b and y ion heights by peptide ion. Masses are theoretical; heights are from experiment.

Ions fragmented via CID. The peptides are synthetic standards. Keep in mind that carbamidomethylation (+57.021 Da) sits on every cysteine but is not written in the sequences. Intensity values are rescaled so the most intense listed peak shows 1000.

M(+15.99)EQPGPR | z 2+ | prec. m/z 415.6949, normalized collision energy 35
175.119:24 (y1)
272.172:84 (y2)
277.085:180 (b2)
329.193:53 (y3)
342.177:13 (y6^2)
405.144:615 (b3)
426.246:1000 (y4)
502.197:59 (b4)
554.305:216 (y5)
559.218:37 (b5)
656.271:9 (b6)
683.347:34 (y6)

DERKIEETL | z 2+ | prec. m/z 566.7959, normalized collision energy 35
233.150:84 (y2)
245.077:14 (b2)
265.140:4 (b4^2)
321.682:4 (b5^2)
362.192:21 (y3)
386.203:21 (b6^2)
401.178:40 (b3)
444.761:254 (y7^2)
450.725:94 (b7^2)
491.235:49 (y4)
501.249:345 (b8^2)
509.282:1000 (y8^2)
529.273:46 (b4)
604.319:8 (y5)
642.357:78 (b5)
732.414:18 (y6)
771.400:138 (b6)
888.515:14 (y7)
900.442:142 (b7)
1001.490:10 (b8)

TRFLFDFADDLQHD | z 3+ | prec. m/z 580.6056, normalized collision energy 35
200.085:7 (y3^2)
203.116:5 (b3^2)
256.627:7 (y4^2)
258.156:21 (b2)
259.658:2 (b4^2)
271.104:81 (y2)
314.140:19 (y5^2)
333.192:30 (b5^2)
371.654:62 (y6^2)
390.706:62 (b6^2)
399.162:155 (y3)
405.224:13 (b3)
407.172:120 (y7^2)
464.240:284 (b7^2)
480.707:229 (y8^2)
499.758:1000 (b8^2)
512.246:171 (y4)
518.309:102 (b4)
538.220:142 (y9^2)
557.272:407 (b9^2)
611.754:59 (y10^2)
614.785:242 (b10^2)
627.273:233 (y5)
665.377:112 (b5)
668.296:26 (y11^2)
671.327:193 (b11^2)
735.357:281 (b12^2)
741.830:30 (y12^2)
742.300:842 (y6)
780.404:183 (b6)
803.886:250 (b13^2)
813.337:268 (y7)
819.881:6 (y13^2)
927.472:123 (b7)
960.406:26 (y8)
998.509:50 (b8)
1075.433:9 (y9)
1113.536:3 (b9)
1228.563:17 (b10)
1341.647:2 (b11)

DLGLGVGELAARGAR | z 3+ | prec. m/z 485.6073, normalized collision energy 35
152.092:1 (y3^2)
175.119:4 (y1)
229.118:202 (b2)
230.143:23 (y4^2)
246.156:1 (y2)
265.662:13 (y5^2)
286.140:158 (b3)
301.180:13 (y6^2)
303.178:7 (y3)
357.722:19 (y7^2)
399.224:228 (b4)
422.243:24 (y8^2)
450.754:428 (y9^2)
456.245:47 (b5)
459.279:5 (y4)
500.288:123 (y10^2)
528.799:757 (y11^2)
530.316:10 (y5)
555.314:92 (b6)
576.822:13 (b12^2)
585.341:142 (y12^2)
601.353:3 (y6)
605.333:17 (b13^2)
612.335:14 (b7)
613.852:1000 (y13^2)
640.852:12 (b14^2)
670.394:10 (y14^2)
741.378:3 (b8)
843.480:4 (y8)
854.462:3 (b9)
925.499:7 (b10)
996.536:2 (b11)

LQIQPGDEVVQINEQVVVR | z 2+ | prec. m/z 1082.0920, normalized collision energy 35
355.234:60 (b3)
373.256:81 (y3)
472.324:43 (y4)
483.293:140 (b4)
580.345:11 (b5)
592.343:2 (y10^2)
600.383:76 (y5)
637.367:7 (b6)
706.399:8 (y12^2)
729.425:73 (y6)
752.394:44 (b7)
840.949:533 (y15^2)
843.468:477 (y7)
881.436:34 (b8)
904.979:192 (y16^2)
956.552:241 (y8)
961.521:212 (y17^2)
980.505:133 (b9)
1025.550:13 (y18^2)
1084.611:22 (y9)
1183.679:336 (y10)
1207.632:115 (b11)
1282.748:109 (y11)
1320.716:191 (b12)
1411.790:136 (y12)
1434.759:23 (b13)
1526.817:27 (y13)
1563.801:31 (b14)
1583.839:52 (y14)
1680.891:1000 (y15)
1691.860:25 (b15)
1790.928:95 (b16)
1808.950:30 (y16)
1889.997:32 (b17)
1922.034:14 (y17)
1989.065:64 (b18)

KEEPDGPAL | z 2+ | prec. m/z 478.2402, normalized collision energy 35
203.139:12 (y2)
258.145:44 (b2)
300.137:106 (b5^2)
300.192:106 (y3)
357.213:143 (y4)
377.174:139 (b7^2)
387.187:976 (b3)
412.693:382 (b8^2)
472.240:5 (y5)
484.240:6 (b4)
569.293:1000 (y6)
599.267:134 (b5)
656.289:152 (b6)
698.336:113 (y7)
753.341:18 (b7)
824.378:688 (b8)
827.378:3 (y8)

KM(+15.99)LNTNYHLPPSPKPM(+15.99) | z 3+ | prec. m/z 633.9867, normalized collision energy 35
195.114:13 (b3^2)
196.104:1 (y3^2)
252.136:4 (b4^2)
263.106:53 (y2)
276.138:7 (b2)
288.147:3 (y5^2)
302.660:8 (b5^2)
336.673:43 (y6^2)
359.681:3 (b6^2)
385.199:912 (y7^2)
389.222:6 (b3)
391.201:23 (y3)
441.213:28 (b7^2)
441.741:28 (y8^2)
488.254:101 (y4)
503.265:33 (b4)
509.742:320 (b8^2)
510.271:325 (y9^2)
566.284:724 (b9^2)
575.286:49 (y5)
614.811:105 (b10^2)
648.824:8 (y11^2)
663.337:8 (b11^2)
672.339:141 (y6)
699.348:13 (y12^2)
718.355:20 (b6)
755.380:19 (b13^2)
756.369:24 (y13^2)
769.391:1000 (y7)
812.911:45 (y14^2)
819.427:109 (b14^2)
867.953:78 (b15^2)
881.419:52 (b7)
882.475:97 (y8)
886.429:218 (y15^2)
1018.477:35 (b8)
1019.534:18 (y9)
1131.562:300 (b9)
1228.614:1 (b10)
1325.667:1 (b11)
1412.699:2 (b12)

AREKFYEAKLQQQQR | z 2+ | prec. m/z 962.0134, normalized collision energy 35
303.178:14 (y2)
357.188:49 (b3)
431.236:48 (y3)
485.283:86 (b4)
498.251:10 (b8^2)
500.288:7 (y8^2)
559.295:85 (y4)
562.298:8 (b9^2)
564.810:2 (y9^2)
618.840:18 (b10^2)
632.352:53 (b5)
646.341:15 (y10^2)
687.353:202 (y5)
719.875:18 (y11^2)
746.899:28 (b12^2)
783.923:99 (y12^2)
795.415:104 (b6)
800.437:307 (y6)
810.928:113 (b13^2)
848.444:85 (y13^2)
874.958:159 (b14^2)
924.457:871 (b7)
926.495:80 (y14^2)
928.532:216 (y7)
995.495:156 (b8)
999.569:1000 (y8)
1123.589:267 (b9)
1128.612:215 (y9)
1236.674:156 (b10)
1291.675:372 (y10)
1364.732:151 (b11)
1438.744:257 (y11)
1492.791:111 (b12)
1566.839:196 (y12)
1620.849:66 (b13)
1695.881:200 (y13)
1748.908:158 (b14)

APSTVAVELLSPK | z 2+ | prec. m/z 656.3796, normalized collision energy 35
244.166:98 (y2)
256.129:21 (b3)
331.198:817 (y3)
357.177:38 (b4)
393.242:15 (y7^2)
444.282:74 (y4)
456.245:205 (b5)
478.295:11 (y9^2)
527.282:118 (b6)
557.366:108 (y5)
572.335:6 (y11^2)
620.861:234 (y12^2)
626.351:76 (b7)
686.408:254 (y6)
755.393:72 (b8)
785.477:334 (y7)
856.514:1000 (y8)
868.477:78 (b9)
955.582:242 (y9)
981.562:704 (b10)
1056.630:98 (y10)
1068.594:73 (b11)
1143.662:229 (y11)
1165.646:8 (b12)
1240.715:4 (y12)

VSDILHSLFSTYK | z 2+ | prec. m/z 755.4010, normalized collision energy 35
302.135:122 (b3)
310.176:52 (y2)
411.224:58 (y3)
415.219:98 (b4)
423.224:2 (y7^2)
433.243:1 (b8^2)
491.753:136 (y8^2)
498.256:148 (y4)
506.777:3 (b9^2)
528.303:75 (b5)
548.295:73 (y9^2)
550.293:4 (b10^2)
600.817:4 (b11^2)
604.837:169 (y10^2)
645.324:172 (y5)
662.351:240 (y11^2)
665.362:259 (b6)
682.348:8 (b12^2)
705.867:233 (y12^2)
758.408:15 (y6)
845.440:641 (y7)
865.478:78 (b8)
982.499:1000 (y8)
1012.546:159 (b9)
1095.583:428 (y9)
1099.578:28 (b10)
1200.626:24 (b11)
1208.667:26 (y10)
1323.694:24 (y11)
1363.689:33 (b12)
1410.726:9 (y12)